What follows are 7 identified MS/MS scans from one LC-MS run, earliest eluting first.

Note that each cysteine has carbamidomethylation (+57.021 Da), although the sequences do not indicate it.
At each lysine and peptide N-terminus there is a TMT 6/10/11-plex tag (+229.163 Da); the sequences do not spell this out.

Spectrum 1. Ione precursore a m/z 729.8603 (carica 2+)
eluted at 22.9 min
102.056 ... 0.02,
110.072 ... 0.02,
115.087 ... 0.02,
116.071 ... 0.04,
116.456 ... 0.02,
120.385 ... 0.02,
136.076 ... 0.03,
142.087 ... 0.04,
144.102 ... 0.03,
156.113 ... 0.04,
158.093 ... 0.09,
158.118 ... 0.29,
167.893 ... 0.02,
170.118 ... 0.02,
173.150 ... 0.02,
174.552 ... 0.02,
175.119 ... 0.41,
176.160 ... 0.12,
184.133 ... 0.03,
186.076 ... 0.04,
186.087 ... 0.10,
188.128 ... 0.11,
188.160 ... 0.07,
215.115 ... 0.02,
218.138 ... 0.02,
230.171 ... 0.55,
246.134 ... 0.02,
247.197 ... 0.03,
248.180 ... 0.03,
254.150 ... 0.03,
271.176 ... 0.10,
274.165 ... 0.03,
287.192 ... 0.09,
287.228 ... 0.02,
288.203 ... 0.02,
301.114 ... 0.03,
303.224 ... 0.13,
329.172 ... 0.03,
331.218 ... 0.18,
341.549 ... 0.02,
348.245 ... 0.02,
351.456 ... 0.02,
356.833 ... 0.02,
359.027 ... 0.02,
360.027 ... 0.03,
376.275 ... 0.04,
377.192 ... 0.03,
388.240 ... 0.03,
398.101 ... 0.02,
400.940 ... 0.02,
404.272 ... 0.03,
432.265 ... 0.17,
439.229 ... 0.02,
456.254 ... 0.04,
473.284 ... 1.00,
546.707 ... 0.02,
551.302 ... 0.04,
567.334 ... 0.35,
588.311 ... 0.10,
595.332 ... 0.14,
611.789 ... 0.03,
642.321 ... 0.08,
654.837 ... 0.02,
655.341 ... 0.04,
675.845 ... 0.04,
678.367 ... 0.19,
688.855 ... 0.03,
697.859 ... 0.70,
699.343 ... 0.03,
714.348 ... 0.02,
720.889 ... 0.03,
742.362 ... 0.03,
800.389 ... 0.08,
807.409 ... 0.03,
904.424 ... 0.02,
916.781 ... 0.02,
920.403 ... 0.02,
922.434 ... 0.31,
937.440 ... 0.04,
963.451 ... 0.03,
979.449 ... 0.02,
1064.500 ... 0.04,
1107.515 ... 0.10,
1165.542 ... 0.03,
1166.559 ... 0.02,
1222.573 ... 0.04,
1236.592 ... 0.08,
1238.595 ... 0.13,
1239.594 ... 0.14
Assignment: TTYM[+15.9949]EDGQIR - firm
Precursor mass error: +2.5 ppm
Bonds covered: 8 of 9
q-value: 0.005
Peak annotations:
102.056: immonium E
136.076: immonium Y
158.093: y1-NH3
175.119: y1
230.171: cleaved tag
271.176: y2-NH3
288.203: y2
301.114: int. DGQ
303.224: a1
331.218: b1
404.272: a2
432.265: b2
456.254: y4-NH3
473.284: y4
567.334: a3
588.311: y5
595.332: b3
678.367: b4-CH4SO
697.859: p-CH4SO²⁺
699.343: y6-H2O
742.362: b4
800.389: y7-CH4SO
807.409: b5-CH4SO
922.434: b6-CH4SO
963.451: y8-CH4SO
1064.500: y9-CH4SO
1107.515: b8-CH4SO

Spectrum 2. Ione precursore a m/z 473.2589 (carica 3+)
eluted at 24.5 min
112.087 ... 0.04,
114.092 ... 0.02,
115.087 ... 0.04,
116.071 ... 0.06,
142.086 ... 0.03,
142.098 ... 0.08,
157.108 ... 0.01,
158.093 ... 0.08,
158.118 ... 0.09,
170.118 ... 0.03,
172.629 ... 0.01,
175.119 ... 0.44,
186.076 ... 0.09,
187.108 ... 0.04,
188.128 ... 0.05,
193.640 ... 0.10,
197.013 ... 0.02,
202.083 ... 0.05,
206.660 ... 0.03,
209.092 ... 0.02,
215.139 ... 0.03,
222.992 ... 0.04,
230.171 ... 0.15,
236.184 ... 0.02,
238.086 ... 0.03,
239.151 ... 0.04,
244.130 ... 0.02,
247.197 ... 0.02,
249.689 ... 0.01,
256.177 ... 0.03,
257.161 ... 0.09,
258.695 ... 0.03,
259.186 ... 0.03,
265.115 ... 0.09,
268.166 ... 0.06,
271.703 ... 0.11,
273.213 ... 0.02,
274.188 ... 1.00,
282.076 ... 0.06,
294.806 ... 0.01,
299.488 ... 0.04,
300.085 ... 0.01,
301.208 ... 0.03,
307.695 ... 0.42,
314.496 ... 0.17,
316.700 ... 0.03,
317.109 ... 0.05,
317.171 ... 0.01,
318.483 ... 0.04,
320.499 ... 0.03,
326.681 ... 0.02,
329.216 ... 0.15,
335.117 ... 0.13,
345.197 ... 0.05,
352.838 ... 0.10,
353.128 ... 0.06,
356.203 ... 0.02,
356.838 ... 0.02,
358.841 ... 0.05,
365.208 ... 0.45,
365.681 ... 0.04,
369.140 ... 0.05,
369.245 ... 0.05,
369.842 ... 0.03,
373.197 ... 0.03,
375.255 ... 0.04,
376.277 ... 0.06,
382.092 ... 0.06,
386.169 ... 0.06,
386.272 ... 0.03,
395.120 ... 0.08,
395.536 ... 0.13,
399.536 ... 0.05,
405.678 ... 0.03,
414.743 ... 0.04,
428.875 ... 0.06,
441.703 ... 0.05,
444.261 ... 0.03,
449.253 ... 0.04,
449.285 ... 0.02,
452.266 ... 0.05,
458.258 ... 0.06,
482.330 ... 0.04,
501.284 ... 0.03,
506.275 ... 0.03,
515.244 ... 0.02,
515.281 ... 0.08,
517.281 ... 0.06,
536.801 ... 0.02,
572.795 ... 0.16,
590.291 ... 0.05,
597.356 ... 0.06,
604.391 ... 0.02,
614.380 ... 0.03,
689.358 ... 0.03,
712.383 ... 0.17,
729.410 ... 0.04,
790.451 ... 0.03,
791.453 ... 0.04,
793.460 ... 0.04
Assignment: RLDDVSNDVR - firm
Precursor mass error: +1.7 ppm
Bonds covered: 8 of 9
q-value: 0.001
Peak annotations:
112.087: immonium R-NH3
157.108: y1-H2O
158.093: y1-NH3
175.119: y1
187.108: int. VS
193.640: b1²⁺
202.083: int. SN
230.171: cleaved tag
256.177: y2-H2O
257.161: y2-NH3
274.188: y2
307.695: b3²⁺
317.109: int. SND
356.203: b4-H2O²⁺
365.208: b4²⁺
386.272: b1
414.743: b5²⁺
449.253: b6-H2O²⁺
458.258: b6²⁺
482.330: b2-NH3
506.275: b7-H2O²⁺
515.281: b7²⁺
572.795: b8²⁺
590.291: y5
597.356: b3-NH3
614.380: b3
689.358: y6
712.383: b4-NH3
729.410: b4

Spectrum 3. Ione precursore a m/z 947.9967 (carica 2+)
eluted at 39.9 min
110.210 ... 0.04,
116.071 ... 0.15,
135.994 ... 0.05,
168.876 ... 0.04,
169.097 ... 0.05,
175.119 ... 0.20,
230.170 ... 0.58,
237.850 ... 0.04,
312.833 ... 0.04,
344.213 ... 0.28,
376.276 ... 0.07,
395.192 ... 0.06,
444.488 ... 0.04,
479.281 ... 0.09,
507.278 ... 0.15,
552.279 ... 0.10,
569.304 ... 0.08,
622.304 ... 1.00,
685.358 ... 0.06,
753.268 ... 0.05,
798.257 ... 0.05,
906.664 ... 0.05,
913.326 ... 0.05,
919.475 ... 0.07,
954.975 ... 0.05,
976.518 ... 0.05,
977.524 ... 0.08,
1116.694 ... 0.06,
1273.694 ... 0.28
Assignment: NYDPLSPAPAAPPAER - good
Precursor mass error: +0.0 ppm
Bonds covered: 6 of 15
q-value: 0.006
Peak annotations:
169.097: int. PA
175.119: y1
230.170: cleaved tag
344.213: b1
395.192: int. PPAE
479.281: a2
507.278: b2
552.279: y5-NH3
569.304: y5
622.304: b3
919.475: b6
976.518: y10
1273.694: y13

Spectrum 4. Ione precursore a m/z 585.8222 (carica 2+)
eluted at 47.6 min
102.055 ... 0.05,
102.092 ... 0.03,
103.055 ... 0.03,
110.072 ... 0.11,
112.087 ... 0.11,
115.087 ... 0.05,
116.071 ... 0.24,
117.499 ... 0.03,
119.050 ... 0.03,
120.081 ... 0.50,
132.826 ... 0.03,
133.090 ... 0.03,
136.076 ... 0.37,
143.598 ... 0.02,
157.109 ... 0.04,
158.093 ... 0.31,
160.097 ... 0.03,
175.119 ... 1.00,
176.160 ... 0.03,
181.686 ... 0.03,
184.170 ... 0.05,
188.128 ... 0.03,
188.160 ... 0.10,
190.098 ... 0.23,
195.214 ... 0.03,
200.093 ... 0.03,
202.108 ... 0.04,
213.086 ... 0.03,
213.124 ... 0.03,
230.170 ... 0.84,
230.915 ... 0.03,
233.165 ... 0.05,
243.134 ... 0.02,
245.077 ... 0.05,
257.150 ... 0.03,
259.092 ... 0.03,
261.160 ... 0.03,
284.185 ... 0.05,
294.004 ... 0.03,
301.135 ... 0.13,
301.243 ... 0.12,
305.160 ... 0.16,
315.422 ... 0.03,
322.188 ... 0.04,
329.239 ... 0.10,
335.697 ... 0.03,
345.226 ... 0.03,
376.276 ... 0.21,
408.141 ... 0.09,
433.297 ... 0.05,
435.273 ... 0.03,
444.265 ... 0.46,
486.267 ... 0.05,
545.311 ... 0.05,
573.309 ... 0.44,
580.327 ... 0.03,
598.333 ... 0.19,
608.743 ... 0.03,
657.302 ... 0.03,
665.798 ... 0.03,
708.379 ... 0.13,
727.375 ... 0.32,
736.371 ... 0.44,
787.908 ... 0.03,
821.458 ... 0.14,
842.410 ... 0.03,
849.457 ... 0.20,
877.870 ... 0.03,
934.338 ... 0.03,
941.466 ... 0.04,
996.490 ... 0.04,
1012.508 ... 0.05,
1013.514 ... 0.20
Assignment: VDEYLFR - firm
Precursor mass error: +1.3 ppm
Bonds covered: 6 of 6
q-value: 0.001
Peak annotations:
102.055: immonium E
112.087: immonium R-NH3
120.081: immonium F
136.076: immonium Y
157.109: y1-H2O
158.093: y1-NH3
175.119: y1
230.170: cleaved tag
233.165: int. LF-CO
245.077: int. DE
261.160: int. LF
301.243: a1
305.160: y2-NH3
322.188: y2
329.239: b1
408.141: int. DEY
435.273: y3
444.265: b2
545.311: a3
573.309: b3
580.327: y4-H2O
598.333: y4
708.379: a4
727.375: y5
736.371: b4
821.458: a5
842.410: y6
849.457: b5

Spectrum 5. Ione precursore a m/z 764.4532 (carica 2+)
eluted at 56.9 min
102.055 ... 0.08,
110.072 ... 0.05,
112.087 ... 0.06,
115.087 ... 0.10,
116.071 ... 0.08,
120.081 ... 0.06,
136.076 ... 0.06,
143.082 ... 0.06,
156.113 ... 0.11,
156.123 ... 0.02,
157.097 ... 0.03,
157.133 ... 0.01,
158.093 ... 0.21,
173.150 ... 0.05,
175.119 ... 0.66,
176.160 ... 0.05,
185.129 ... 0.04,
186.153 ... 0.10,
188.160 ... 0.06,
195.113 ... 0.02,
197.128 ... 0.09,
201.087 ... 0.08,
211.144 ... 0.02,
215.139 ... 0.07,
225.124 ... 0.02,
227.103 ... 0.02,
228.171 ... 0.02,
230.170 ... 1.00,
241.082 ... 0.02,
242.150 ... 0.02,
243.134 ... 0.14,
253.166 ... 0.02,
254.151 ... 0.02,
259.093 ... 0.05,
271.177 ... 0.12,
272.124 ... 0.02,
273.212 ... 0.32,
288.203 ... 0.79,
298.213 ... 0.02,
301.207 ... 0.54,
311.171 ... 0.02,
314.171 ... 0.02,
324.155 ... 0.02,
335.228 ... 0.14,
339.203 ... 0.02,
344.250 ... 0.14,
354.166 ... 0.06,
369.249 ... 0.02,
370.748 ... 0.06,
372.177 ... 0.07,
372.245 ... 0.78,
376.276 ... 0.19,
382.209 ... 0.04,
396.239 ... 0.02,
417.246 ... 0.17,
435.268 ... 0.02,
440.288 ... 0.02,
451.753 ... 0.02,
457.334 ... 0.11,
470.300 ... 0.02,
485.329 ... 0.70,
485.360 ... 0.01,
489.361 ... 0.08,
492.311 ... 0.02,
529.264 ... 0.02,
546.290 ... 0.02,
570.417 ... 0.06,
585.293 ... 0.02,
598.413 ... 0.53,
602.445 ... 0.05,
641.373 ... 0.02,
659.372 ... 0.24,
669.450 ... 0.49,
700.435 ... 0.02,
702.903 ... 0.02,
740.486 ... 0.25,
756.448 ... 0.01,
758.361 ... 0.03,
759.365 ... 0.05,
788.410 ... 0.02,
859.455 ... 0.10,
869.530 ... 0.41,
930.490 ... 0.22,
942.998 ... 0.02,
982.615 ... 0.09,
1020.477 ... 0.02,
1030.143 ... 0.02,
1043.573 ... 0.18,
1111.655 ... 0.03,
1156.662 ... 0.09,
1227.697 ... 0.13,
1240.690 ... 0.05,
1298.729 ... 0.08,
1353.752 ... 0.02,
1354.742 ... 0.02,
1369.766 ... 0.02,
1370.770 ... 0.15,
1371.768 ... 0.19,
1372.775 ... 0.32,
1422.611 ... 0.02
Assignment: AALLAAELEELR - firm
Precursor mass error: +3.1 ppm
Bonds covered: 11 of 11
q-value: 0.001
Peak annotations:
102.055: immonium E
112.087: immonium R-NH3
115.087: int. AA-CO
143.082: int. AA
157.133: int. AL-CO
158.093: y1-NH3
175.119: y1
185.129: int. AL
201.087: int. AE
215.139: int. EL-CO
225.124: int. EL-H2O
230.170: cleaved tag
241.082: int. EE-H2O
243.134: int. EL
259.093: int. EE
271.177: y2-NH3
272.124: int. AAE
273.212: a1
288.203: y2
298.213: int. ALL
301.207: b1
314.171: int. AEL
344.250: a2
354.166: int. ELE-H2O
369.249: int. ALLA
372.177: int. ELE
372.245: b2
417.246: y3
457.334: a3
485.329: b3
529.264: y4-NH3
546.290: y4
570.417: a4
598.413: b4
659.372: y5
669.450: b5
740.486: b6
788.410: y6
859.455: y7
869.530: b7
930.490: y8
982.615: b8
1043.573: y9
1111.655: b9
1156.662: y10
1227.697: y11
1240.690: b10

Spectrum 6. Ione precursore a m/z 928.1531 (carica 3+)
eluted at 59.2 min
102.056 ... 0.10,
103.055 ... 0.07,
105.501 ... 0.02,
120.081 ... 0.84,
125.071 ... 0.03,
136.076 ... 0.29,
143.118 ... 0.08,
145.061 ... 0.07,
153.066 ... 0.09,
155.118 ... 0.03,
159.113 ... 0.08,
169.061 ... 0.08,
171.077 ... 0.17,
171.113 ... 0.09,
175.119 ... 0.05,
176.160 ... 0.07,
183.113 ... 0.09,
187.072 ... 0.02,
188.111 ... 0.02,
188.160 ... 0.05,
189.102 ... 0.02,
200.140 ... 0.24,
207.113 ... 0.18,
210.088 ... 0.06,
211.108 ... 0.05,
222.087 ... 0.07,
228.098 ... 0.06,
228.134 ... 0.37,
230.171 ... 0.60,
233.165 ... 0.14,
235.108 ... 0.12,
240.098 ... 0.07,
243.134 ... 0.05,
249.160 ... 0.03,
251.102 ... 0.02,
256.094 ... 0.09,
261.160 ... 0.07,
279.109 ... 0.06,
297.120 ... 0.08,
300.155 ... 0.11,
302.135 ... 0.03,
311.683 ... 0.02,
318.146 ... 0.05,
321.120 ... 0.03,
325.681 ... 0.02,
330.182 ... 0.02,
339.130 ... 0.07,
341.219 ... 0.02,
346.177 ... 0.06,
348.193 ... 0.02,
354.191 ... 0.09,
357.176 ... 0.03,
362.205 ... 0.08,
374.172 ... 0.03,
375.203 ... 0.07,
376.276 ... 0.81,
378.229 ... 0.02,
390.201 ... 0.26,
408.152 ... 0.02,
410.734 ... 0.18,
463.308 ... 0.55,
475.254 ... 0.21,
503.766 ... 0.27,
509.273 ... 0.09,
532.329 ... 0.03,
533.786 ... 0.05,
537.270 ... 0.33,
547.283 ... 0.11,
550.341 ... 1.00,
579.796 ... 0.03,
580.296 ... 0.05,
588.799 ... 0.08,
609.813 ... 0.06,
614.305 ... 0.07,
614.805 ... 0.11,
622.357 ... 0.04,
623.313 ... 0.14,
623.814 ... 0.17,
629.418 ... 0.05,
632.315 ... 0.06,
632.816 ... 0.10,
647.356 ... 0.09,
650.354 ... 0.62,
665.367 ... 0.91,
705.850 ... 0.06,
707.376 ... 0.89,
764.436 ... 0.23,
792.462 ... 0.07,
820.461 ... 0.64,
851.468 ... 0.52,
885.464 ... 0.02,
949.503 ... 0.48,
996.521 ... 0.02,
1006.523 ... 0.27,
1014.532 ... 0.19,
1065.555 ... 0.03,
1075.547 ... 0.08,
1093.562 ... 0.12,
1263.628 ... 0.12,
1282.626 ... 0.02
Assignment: CFIGLEGSTSFLNLYSVDSSK - firm
Precursor mass error: +2.7 ppm
Bonds covered: 15 of 20
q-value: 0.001
Peak annotations:
102.056: immonium E
120.081: immonium F
136.076: immonium Y
143.118: int. IG-CO
145.061: int. GS
169.061: int. EG-H2O
171.113: int. IG
187.072: int. EG
200.140: int. LN-CO
207.113: int. SF-CO
228.134: int. LN
230.171: cleaved tag
233.165: int. FI-CO
235.108: int. SF
243.134: int. LE
251.102: int. YS
261.160: int. FI
300.155: int. GLE
302.135: int. SVD
330.182: int. SFL-H2O
341.219: int. LNL
348.193: int. SFL
357.176: int. GLEG
362.205: a1
375.203: int. FLN
376.276: y1
390.201: b1
463.308: y2
509.273: a2
532.329: y3-H2O
537.270: b2
550.341: y3
622.357: a3
647.356: y4-H2O
650.354: b3
665.367: y4
707.376: b4
764.436: y5
792.462: a5
820.461: b5
851.468: y6
949.503: b6
996.521: y7-H2O
1006.523: b7
1014.532: y7
1065.555: a8
1075.547: b8-H2O
1093.562: b8
1263.628: b10-H2O

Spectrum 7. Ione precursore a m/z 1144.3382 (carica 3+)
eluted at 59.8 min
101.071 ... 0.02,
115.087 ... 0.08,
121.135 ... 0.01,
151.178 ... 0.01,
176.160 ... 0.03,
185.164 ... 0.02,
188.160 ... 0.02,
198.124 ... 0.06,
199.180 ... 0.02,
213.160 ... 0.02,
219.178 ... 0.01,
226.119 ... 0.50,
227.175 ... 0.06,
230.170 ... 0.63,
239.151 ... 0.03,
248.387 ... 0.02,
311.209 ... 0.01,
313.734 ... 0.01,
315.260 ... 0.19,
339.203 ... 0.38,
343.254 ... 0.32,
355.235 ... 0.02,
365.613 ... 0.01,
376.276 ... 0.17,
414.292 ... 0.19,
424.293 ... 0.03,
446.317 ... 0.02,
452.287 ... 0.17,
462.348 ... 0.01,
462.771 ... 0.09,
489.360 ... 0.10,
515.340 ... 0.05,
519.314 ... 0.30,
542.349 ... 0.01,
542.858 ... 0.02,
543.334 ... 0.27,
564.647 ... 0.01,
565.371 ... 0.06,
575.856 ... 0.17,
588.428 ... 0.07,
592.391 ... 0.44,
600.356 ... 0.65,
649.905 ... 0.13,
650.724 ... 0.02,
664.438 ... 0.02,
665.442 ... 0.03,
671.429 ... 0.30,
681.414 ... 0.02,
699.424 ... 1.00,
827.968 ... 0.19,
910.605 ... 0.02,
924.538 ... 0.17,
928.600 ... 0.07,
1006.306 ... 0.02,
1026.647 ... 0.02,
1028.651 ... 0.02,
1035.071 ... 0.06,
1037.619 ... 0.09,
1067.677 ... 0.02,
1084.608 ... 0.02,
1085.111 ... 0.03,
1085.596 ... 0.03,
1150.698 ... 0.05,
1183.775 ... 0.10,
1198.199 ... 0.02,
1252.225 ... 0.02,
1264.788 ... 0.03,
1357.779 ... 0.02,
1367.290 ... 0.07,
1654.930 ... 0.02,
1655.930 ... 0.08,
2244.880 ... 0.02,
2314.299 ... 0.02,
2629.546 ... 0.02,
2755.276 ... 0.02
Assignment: IAEGVPQLLIVLTAEPSGDDVRGPSVVLK - firm
Precursor mass error: +2.2 ppm
Bonds covered: 18 of 28
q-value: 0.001
Peak annotations:
101.071: immonium Q
185.164: int. IV-CO
198.124: int. PQ-CO
199.180: int. LL-CO
213.160: int. IV
226.119: int. PQ
227.175: int. LL
230.170: cleaved tag
315.260: a1
339.203: int. PQL
343.254: b1
355.235: int. QLL
376.276: y1
414.292: b2
452.287: int. PQLL
489.360: y2
515.340: a3
542.858: y8²⁺
543.334: b3
565.371: int. PQLLI
588.428: y3
592.391: y9²⁺
600.356: b4
649.905: y10²⁺
664.438: int. PQLLIV
671.429: a5
681.414: b5-H2O
699.424: b5
827.968: y14²⁺
924.538: b7
928.600: y7
1035.071: y18²⁺
1037.619: b8
1067.677: y8-NH3
1084.608: y19²⁺
1085.111: y19²⁺ 13C
1150.698: b9
1183.775: y9
1357.779: y24-H2O²⁺
1654.930: y14

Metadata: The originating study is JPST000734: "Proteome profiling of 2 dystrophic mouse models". Sample organism: Mus musculus. Muscle cryosections lysed in SDS, filter-aided digestion with trypsin, TMT10plex labelling, IPG-IEF pH 3.7-4.9 peptide fractionation; nanoLC C18 with DMSO/formic acid gradient, Q Exactive data-dependent top-5 HCD. Sample details: strain: C57BL/6 background; material: tibialis anterior muscle; health: mixed: healthy and Duchenne muscular dystrophy models; time: 80 weeks of age; multiplexed genotypes: wild type, mdx, mdx52 (3 mice each); fraction: IEF fraction 36. Cleavage enzyme: trypsin. Fragmentation: HCD; instrument: Q Exactive.